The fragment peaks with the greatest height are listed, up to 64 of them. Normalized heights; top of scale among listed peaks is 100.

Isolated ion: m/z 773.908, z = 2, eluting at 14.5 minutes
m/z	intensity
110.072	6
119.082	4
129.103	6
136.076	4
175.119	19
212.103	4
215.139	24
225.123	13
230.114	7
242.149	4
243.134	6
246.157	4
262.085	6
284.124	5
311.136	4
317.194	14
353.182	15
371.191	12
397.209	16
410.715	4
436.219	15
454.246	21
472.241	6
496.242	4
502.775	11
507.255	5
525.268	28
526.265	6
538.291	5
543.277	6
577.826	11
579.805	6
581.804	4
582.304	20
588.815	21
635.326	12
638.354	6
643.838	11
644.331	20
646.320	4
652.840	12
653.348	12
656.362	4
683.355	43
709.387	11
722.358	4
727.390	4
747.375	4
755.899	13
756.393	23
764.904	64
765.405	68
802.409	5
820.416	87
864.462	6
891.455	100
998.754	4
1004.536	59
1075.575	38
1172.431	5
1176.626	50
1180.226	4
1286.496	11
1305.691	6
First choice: ELQTALAHTQHAAR - very high
Modifications: none | Calculated mass: 1545.8012 Da | Matched intensity: 82% | Protein match: Golgin subfamily A member 2 (GOLGA2, Q08379) | Neutral mass: 1545.801 Da
Peak annotations: 891.455 [y8] | 820.416 [y7] | 765.405 [precursor-NH3²⁺] | 764.904 [precursor-H2O²⁺] | 1004.536 [y9] | 1176.626 [y11] | 683.355 [y6] | 1075.575 [y10] | 525.268 [b5-H2O] | 215.139 [a2] | 454.246 [y4] | 588.815 [y11²⁺] | 582.304 [y5] | 644.331 [y12-NH3²⁺] | 175.119 [y1] | 353.182 [b3-H2O] | 317.194 [y3] | 225.123 [b2-H2O] | 652.840 [y12²⁺] | 371.191 [b3] | 709.387 [y13²⁺] | 643.838 [y12-H2O²⁺] | 502.775 [y9²⁺] | 230.114 [internal QT] | 638.354 [b6-H2O] | 110.072 [imm. H] | 472.241 [b4] | 243.134 [b2] | 543.277 [b5] | 864.462 [b8] | 579.805 [y11-H2O²⁺] | 802.409 [y7-H2O] | 538.291 [y10²⁺] | 242.149 [internal LQ] | 212.103 [internal QT-H2O] | 246.157 [y2] | 410.715 [y7²⁺] | 656.362 [b6] | 727.390 [b7]

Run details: The sample under study is from Homo sapiens. Experimental condition: run type: fraction series; strain: Hep3B; material: cells; health: hepatocellular carcinoma; method: Q Exactive, data-dependent LC-MS/MS; fraction: fraction 4. Fragmentation: HCD.